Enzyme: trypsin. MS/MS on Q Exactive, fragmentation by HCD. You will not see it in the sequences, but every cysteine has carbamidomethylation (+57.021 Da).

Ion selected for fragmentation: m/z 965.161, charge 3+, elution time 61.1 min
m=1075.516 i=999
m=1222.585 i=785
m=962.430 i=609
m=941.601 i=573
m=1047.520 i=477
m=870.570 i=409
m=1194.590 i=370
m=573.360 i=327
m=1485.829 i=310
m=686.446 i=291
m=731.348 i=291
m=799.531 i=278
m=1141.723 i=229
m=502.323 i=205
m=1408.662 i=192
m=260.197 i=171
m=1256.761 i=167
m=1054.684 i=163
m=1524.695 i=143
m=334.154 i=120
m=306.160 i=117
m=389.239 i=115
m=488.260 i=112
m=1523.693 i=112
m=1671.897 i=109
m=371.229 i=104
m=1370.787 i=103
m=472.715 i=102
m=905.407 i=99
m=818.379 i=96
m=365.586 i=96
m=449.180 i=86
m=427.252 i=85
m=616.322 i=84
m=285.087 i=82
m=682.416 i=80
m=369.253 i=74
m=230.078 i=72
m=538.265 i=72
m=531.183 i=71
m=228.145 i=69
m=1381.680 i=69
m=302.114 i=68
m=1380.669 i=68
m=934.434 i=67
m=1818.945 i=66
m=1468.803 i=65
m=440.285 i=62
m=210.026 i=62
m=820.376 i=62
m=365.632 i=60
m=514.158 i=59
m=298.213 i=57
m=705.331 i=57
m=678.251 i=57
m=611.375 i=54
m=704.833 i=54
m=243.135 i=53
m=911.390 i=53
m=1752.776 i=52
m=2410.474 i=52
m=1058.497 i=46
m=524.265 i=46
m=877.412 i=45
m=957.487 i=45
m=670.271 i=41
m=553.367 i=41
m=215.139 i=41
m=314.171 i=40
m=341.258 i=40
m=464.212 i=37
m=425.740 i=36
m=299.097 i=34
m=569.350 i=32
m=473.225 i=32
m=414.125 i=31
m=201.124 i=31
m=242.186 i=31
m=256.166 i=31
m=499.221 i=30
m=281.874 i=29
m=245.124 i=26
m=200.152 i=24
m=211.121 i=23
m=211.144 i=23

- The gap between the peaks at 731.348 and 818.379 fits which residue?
  A gap of 87.031 fits serine (S), residue mass 87.032.

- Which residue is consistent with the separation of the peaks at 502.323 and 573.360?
  The observed gap, 71.037, agrees with the residue mass of alanine (A), 71.037.

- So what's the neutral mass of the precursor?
  Subtract 1.00728 from the m/z and multiply the result by 3: 2892.461 Da.

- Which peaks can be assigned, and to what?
  y2 +LK (260.197), y3 +E (389.239), y4 +L (502.323), y5 +A (573.360), y6 +L (686.446), y7 +L (799.531), y8 +A (870.570), y9 +A (941.601), y10 +L (1054.684), y11 +S (1141.723), y12 +D (1256.761), y13 +N (1370.787), y14 +D (1485.829), y15 +W (1671.897), y16 +F (1818.945), b2 +RA (228.145), b4 +PY (488.260), b5 +Q (616.322), b6 +D (731.348), b7 +S (818.379), b8 +S (905.407), b9 +G (962.430), b10 +I (1075.516), b10++ (538.265), b11 +F (1222.585), b12 +W (1408.662), b12++ (704.833), b13 +D (1523.693), b15 +ND (1752.776), y2-H2O (242.186), y3-H2O (371.229), y14-NH3 (1468.803), b2-NH3 (211.121), b9-H2O++ (472.715), b10-NH3 (1058.497), b16-H2O++ (911.390), a2 (200.152), a8 (877.412), a9 (934.434), a10 (1047.520), a11 (1194.590), a12 (1380.669), SL internal (201.124), LE-CO internal (215.139), DN internal (230.078), LE internal (243.135), LAA internal (256.166), ALL internal (298.213), WD internal (302.114), FW-CO internal (306.160), ALE internal (314.171), FW internal (334.154), LALE internal (427.252), FWD internal (449.180), WDND internal (531.183), b12++ M+1 (705.331), a12 M+1 (1381.680), b13 M+1 (1524.695)

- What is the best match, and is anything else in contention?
  RAPYQDSSGIFWDNDSLAALLALELK [very high, 99%]